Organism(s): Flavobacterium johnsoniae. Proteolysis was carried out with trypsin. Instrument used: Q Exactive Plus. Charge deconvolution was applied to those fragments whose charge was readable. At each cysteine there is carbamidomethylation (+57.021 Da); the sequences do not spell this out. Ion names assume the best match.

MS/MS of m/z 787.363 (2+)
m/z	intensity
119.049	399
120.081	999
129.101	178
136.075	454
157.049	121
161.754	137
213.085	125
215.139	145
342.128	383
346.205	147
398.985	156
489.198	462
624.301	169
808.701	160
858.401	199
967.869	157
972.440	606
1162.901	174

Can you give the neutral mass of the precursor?
It is 1572.711 Da, since (m/z − 1.00728) × 2 gives that value.

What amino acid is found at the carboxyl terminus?
K = lysine.

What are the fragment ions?
imm. F = 120.081 | y1-18 = 129.101 | imm. Y = 136.075 | b2 = 213.085 | b3 = 342.128 | y3 = 346.205 | b4 = 489.198 | y5 = 624.301 | y7 = 858.401 | y8 = 972.440

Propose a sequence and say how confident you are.
* [Gln->pyro-Glu]-QTEFLNAYYDAQK - 0.99

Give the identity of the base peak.
The m/z 120.081 peak is imm. F, meaning the immonium ion of phenylalanine.

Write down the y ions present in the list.
y3, y5, y7 and y8.

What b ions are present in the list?
b2, b3 and b4.